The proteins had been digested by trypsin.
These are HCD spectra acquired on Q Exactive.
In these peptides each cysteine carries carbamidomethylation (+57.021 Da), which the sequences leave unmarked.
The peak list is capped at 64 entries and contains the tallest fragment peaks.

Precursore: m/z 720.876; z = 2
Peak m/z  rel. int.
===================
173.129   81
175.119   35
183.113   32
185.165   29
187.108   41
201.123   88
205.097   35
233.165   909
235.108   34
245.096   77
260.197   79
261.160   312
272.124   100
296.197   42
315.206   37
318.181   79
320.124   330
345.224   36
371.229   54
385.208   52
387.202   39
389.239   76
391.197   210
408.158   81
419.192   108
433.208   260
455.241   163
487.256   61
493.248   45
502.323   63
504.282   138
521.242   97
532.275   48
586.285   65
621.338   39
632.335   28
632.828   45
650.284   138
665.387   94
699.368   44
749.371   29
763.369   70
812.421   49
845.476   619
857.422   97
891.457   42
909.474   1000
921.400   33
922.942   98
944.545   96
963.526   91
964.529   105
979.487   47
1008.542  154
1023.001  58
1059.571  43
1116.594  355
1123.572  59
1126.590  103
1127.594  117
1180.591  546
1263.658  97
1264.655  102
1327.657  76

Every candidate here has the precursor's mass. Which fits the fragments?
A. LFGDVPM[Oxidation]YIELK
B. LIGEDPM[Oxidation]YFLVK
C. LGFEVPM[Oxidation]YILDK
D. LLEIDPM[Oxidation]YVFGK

It's A: LFGDVPM[Oxidation]YIELK. The b and y ions that match come to 15 for A, 1 for B, 3 for C and 2 for D.

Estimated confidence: confident, 99%
Peak labels:
- y7, 909.47
- a2, 233.17
- y7-CH4SO, 845.48
- y10, 1180.59
- y10-CH4SO, 1116.59
- internal FGD, 320.12
- b2, 261.16
- b4, 433.21
- y7(2+), 455.24
- y8, 1008.54
- internal PM[Oxidation]YIE, 650.28
- a5, 504.28
- internal FGDV, 419.19
- y11-CH4SO M+1, 1264.66
- internal GDV, 272.12
- y11-CH4SO, 1263.66
- internal PM[Oxidation]YI, 521.24
- y8-CH4SO, 944.55
- y5, 665.39
- internal PM[Oxidation]Y, 408.16
- b3, 318.18
- y2, 260.20
- internal PM[Oxidation], 245.10
- y3, 389.24
- y11, 1327.66
- internal PM[Oxidation]YIEL, 763.37
- y4, 502.32
- y9, 1123.57
- y3-H2O, 371.23
- y6, 812.42
- b5, 532.28
- y9-CH4SO, 1059.57
- y7-H2O, 891.46
- internal FG, 205.10